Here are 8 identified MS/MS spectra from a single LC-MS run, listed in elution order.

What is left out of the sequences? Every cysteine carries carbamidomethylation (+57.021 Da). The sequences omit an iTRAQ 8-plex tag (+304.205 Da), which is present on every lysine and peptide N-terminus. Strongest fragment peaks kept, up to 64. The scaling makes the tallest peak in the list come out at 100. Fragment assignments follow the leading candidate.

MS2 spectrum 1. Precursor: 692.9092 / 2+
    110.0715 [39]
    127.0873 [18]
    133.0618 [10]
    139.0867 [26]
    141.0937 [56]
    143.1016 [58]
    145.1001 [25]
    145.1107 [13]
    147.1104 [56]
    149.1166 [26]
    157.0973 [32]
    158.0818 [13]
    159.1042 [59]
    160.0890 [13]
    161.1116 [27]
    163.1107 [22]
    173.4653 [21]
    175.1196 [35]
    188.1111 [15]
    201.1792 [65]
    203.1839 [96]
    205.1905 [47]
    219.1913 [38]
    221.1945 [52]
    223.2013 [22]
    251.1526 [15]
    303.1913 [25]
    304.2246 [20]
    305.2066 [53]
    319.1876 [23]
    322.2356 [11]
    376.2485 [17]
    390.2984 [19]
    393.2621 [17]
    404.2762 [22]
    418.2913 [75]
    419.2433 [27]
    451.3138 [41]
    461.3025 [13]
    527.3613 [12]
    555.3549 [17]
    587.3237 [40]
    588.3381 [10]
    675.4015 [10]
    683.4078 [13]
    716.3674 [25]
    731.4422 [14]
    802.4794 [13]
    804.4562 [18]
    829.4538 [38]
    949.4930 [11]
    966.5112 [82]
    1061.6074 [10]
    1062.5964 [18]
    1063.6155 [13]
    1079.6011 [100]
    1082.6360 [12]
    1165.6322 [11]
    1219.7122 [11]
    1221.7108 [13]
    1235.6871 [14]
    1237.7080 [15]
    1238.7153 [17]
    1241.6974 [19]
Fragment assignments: 110.07 imm(H) | 175.12 y1 | 390.30 a1 | 418.29 b1 | 527.36 a2 | 555.35 b2 | 587.32 y5 | 683.41 parent-H2O²⁺ | 716.37 y6 | 829.45 y7 | 949.49 y8-NH3 | 966.51 y8
Call: LHLEGQQVR via the M+1 peak, 90%

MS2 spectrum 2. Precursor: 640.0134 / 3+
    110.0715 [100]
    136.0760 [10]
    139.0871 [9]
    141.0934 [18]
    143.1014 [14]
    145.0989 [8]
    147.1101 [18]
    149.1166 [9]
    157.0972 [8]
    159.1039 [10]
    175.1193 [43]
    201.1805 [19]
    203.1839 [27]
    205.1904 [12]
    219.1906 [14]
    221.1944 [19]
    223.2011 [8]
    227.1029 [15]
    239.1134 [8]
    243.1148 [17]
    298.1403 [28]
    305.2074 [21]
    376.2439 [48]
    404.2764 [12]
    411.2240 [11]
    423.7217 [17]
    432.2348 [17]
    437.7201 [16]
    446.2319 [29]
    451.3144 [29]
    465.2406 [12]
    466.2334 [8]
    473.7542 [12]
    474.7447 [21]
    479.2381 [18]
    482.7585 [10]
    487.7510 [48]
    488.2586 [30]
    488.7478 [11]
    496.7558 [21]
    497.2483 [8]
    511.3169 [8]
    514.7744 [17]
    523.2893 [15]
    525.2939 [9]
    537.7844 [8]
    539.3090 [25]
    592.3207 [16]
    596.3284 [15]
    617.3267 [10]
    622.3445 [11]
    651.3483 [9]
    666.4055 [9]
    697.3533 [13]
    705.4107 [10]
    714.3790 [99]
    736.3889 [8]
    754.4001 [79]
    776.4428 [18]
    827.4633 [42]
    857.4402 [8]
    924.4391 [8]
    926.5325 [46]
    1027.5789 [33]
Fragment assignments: 110.07 imm(H) | 136.08 imm(Y) | 175.12 y1 | 227.10 internal PE | 239.11 internal HT | 298.14 internal PEA | 411.22 internal LPEA | 437.72 b5-NH3²⁺ | 446.23 b5²⁺ | 487.75 b6-H2O²⁺ | 496.76 b6²⁺ | 511.32 a2 | 537.78 b7-NH3²⁺ | 539.31 b2 | 617.33 y5 | 622.34 b3-H2O | 697.35 y6-NH3 | 714.38 y6 | 736.39 b4-H2O | 754.40 b4 | 827.46 y7 | 926.53 y8 | 1027.58 y9
Call: AYTNHTVLPEALER, 99%

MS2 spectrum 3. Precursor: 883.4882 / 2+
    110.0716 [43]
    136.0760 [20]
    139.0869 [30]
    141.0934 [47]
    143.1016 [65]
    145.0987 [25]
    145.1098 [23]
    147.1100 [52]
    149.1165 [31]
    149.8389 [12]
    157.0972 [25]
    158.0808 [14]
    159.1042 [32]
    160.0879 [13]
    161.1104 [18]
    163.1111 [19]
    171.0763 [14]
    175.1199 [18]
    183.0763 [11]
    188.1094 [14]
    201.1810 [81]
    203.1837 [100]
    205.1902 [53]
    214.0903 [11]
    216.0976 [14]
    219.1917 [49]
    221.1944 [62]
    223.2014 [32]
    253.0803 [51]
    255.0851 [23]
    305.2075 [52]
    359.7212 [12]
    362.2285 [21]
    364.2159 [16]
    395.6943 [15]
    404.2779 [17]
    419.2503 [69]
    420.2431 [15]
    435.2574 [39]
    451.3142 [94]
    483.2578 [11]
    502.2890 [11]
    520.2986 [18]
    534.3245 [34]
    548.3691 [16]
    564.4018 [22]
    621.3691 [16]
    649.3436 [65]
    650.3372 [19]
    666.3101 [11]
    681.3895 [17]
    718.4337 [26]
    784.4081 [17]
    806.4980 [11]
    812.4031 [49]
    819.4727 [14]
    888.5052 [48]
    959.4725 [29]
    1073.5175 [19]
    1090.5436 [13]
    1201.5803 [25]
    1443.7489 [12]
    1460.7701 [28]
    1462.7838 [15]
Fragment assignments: 136.08 imm(Y) | 419.25 b1 | 451.31 y1 | 502.29 b2-H2O | 520.30 b2 | 564.40 y2 | 649.34 b3 | 784.41 a4 | 806.50 y4 | 812.40 b4 | 959.47 b5 | 1073.52 b6 | 1201.58 b7
Call: NTEYFNQLK via the M+1 peak, 99%

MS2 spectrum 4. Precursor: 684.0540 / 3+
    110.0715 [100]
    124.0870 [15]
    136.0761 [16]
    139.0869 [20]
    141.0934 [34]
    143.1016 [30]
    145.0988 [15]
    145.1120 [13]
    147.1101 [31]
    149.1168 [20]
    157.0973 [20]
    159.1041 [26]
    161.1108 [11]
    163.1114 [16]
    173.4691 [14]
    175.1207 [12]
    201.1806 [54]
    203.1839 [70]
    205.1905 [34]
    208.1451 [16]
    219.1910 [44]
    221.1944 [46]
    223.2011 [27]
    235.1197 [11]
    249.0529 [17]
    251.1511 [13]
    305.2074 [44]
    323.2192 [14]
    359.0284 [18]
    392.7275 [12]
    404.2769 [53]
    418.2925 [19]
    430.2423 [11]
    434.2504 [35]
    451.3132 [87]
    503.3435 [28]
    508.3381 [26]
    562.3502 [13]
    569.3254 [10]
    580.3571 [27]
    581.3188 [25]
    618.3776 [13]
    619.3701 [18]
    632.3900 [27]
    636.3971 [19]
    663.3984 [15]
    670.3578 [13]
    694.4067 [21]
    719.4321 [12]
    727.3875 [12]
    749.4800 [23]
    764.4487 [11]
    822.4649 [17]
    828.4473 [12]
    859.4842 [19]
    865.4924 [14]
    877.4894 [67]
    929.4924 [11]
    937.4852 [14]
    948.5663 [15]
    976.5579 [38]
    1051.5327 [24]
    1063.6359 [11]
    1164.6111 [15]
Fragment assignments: 110.07 imm(H) | 434.25 b1 | 451.31 y1 | 508.34 y2 | 581.32 b2 | 619.37 y3-NH3 | 636.40 y3 | 670.36 y9-NH3²⁺ | 694.41 b3 | 749.48 y4 | 822.46 b4 | 937.49 b5 | 1051.53 b6 | 1164.61 b7
Call: EFLQN[+0.9840]NLHLQGK, 85%; or EFLQNN[+0.9840]LHLQGK, 10%
Too few site-determining ions to place the modification firmly.

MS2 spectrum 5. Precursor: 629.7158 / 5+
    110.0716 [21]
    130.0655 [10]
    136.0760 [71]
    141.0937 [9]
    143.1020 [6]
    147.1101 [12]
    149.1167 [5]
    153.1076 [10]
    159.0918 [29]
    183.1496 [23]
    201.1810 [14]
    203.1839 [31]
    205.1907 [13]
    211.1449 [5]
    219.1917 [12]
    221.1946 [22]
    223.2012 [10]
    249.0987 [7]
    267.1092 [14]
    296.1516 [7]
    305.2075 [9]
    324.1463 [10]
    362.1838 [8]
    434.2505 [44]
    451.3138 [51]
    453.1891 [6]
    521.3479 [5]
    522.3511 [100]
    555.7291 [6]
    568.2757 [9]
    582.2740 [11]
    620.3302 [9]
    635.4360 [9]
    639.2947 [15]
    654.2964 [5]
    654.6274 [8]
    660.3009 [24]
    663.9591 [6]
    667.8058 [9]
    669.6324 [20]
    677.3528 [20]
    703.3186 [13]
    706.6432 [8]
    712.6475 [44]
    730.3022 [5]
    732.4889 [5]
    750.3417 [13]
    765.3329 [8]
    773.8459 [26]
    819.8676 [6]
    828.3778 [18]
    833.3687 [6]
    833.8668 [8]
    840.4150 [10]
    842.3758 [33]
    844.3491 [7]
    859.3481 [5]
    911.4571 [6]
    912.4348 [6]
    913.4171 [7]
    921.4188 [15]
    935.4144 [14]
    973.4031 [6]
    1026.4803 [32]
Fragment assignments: 110.07 imm(H) | 136.08 imm(Y) | 159.09 imm(W) | 183.15 internal PI-CO | 211.14 internal PI | 249.10 internal HE-H2O | 267.11 internal HE | 296.15 internal HW-CO | 324.15 internal HW | 434.25 b1 | 451.31 y1 | 453.19 internal WHE | 522.35 y2 | 582.27 b7²⁺ | 620.33 b2 | 635.44 y3 | 639.29 b8²⁺ | 667.81 b9²⁺ | 669.63 b14³⁺ | 677.35 b3 | 712.65 b15³⁺ | 732.49 y4 | 750.34 b16³⁺ | 765.33 b11-NH3²⁺ | 773.85 b11²⁺ | 833.37 b12-H2O²⁺ | 833.87 b12-NH3²⁺ | 840.42 b4 | 842.38 b12²⁺ | 911.46 b5 | 935.41 b13²⁺ | 1026.48 b6
Call: EWGYADHNGPDHWHELYPIAK via the M+1 peak, 99%

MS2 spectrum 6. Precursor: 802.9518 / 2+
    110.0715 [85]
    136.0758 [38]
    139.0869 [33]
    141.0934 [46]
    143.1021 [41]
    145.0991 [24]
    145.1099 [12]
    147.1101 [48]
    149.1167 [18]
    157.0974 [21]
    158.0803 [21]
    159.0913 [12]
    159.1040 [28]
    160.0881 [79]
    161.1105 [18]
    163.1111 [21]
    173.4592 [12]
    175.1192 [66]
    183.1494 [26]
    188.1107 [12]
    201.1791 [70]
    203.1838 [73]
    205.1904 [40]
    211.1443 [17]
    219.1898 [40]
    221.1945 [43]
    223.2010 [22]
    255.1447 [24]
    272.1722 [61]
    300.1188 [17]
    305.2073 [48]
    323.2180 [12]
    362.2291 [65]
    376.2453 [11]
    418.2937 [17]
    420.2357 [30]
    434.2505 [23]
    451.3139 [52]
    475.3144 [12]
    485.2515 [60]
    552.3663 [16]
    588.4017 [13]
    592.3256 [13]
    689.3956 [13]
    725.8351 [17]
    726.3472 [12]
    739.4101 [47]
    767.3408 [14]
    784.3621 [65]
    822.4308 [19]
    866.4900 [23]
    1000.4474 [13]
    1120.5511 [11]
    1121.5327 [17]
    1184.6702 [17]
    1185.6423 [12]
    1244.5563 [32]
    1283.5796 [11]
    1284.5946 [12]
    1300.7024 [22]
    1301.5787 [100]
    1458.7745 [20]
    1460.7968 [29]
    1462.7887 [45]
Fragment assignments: 136.08 imm(Y) | 175.12 y1 | 255.14 y2-NH3 | 272.17 y2 | 362.23 b1 | 475.31 b2 | 588.40 b3 | 739.41 y6 | 866.49 b5
Call: GLLYDQLPEPR, 99%

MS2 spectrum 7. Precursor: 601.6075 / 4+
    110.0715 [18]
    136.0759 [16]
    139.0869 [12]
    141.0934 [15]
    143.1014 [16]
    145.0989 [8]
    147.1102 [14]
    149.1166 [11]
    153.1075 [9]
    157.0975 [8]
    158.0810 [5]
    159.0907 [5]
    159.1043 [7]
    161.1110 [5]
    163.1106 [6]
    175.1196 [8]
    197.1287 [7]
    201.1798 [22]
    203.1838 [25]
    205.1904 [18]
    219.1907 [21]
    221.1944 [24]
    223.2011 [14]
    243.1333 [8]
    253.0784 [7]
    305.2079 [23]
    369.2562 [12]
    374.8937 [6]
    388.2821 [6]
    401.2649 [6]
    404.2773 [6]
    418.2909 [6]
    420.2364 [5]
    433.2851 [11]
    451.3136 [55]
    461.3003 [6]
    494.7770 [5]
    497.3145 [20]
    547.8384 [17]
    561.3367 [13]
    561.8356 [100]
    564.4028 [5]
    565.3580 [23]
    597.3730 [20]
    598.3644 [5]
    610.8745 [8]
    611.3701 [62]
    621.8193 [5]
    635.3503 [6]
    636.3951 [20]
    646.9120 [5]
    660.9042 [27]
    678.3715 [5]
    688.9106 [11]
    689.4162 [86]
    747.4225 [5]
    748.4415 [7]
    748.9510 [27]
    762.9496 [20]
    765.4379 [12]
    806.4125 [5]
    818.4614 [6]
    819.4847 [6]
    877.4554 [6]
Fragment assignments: 157.10 internal VG | 243.13 internal LE | 305.21 intact tag | 369.26 b1²⁺ | 433.29 b2²⁺ | 451.31 y1 | 497.31 b3²⁺ | 561.84 b4²⁺ | 565.36 y2 | 611.37 b5²⁺ | 636.40 y3 | 660.90 b6²⁺ | 689.42 b7²⁺ | 747.42 y4-H2O | 762.95 b8²⁺ | 765.44 y4 | 819.48 b9²⁺
Call: KQQEVVGFLEANK via the M+1 peak, 99%

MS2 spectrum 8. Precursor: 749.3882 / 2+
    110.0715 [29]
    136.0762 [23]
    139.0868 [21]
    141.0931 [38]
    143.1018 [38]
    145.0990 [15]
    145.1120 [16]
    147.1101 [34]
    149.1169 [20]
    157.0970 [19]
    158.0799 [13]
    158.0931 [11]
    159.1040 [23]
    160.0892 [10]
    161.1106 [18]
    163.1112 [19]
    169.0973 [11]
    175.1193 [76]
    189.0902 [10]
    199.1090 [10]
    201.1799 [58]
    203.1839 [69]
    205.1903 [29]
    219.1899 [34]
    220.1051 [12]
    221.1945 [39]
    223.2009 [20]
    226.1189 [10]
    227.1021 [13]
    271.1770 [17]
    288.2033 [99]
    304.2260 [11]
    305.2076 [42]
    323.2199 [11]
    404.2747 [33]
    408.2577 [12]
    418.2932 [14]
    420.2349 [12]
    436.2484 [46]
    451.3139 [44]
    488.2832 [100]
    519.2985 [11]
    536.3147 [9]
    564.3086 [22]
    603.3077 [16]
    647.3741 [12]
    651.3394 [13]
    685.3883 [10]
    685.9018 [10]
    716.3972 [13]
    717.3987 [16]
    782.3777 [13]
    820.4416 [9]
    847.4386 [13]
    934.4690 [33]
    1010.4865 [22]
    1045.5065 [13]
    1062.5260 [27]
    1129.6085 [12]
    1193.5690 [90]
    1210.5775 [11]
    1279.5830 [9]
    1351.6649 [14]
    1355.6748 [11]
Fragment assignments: 158.09 y1-NH3 | 175.12 y1 | 271.18 y2-NH3 | 288.20 y2 | 408.26 a1 | 436.25 b1 | 488.28 y4 | 536.31 a2 | 564.31 b2 | 603.31 y5 | 651.34 b3 | 716.40 y6 | 782.38 b4 | 847.44 y7 | 934.47 y8 | 1010.49 b6 | 1045.51 y9-NH3 | 1062.53 y9 | 1193.57 b8-NH3 | 1210.58 b8
Call: MQSMLDAEIR, 99%

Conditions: In terms of species, the sample is from Sus scrofa domesticus. Experimental condition: run type: fraction series; strain: Duroc x Landrace x Large White crossbred; material: longissimus dorsi skeletal muscle; multiplexed diets: control (1.31% lysine), lysine deficiency (0.83% lysine), lysine rescue, pooled reference; fraction: 14. The digesting enzyme was trypsin. The mass spectrometer used was Orbitrap Fusion, with HCD as the fragmentation method.